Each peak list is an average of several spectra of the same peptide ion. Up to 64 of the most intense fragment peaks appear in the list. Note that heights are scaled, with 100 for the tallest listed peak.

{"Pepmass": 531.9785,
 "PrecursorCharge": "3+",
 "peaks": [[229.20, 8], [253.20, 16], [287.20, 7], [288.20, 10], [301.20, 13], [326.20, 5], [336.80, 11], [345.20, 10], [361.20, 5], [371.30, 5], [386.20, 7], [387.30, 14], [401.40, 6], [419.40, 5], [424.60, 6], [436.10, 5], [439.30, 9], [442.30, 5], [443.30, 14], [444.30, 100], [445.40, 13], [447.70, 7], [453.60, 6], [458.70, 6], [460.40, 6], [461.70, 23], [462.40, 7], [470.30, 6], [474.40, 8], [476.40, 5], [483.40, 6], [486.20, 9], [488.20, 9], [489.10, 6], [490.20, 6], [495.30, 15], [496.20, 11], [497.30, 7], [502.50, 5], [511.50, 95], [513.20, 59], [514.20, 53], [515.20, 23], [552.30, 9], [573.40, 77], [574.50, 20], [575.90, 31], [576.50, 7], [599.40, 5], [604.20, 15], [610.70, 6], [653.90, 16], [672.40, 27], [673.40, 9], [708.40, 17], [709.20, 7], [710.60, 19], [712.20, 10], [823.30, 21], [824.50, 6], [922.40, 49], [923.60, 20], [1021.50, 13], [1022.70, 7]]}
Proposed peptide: DPIILGVDVVEGVLR
Estimated confidence: 0.99
PTMs: none | Calculated mass: 1592.9138 Da | Matched intensity: 61% | Cleavages seen: 11 of 14 | Source protein: Eukaryotic translation initiation factor 5B (SPAC56F8.03, Q10251) | Position in protein: 957-971 | Organism: Schizosaccharomyces pombe | Order not shown by the fragments: D1-I3, G6-V7
What each peak is: 444.30 y4; 511.50 b10 2+; 573.40 y5; 922.40 b9; 575.90 b11 2+; 672.40 y6; 461.70 b9 2+; 823.30 b8; 923.60 b9 13C; 574.50 y5 13C; 710.60 b14 2+; 708.40 b7; 653.90 b13 2+; 604.20 b12 2+; 387.30 y3; 445.40 y4 13C; 1021.50 b10; 336.80 y6 2+; 288.20 y2; 673.40 y6 13C; 439.30 b4; 552.30 b5; 287.20 y5 2+; 386.20 y7 2+; 326.20 b3

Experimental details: The sample was taken from Schizosaccharomyces pombe. The spectra were recorded with CID fragmentation. Fragments were measured at unit resolution, so match them within 0.5 m/z.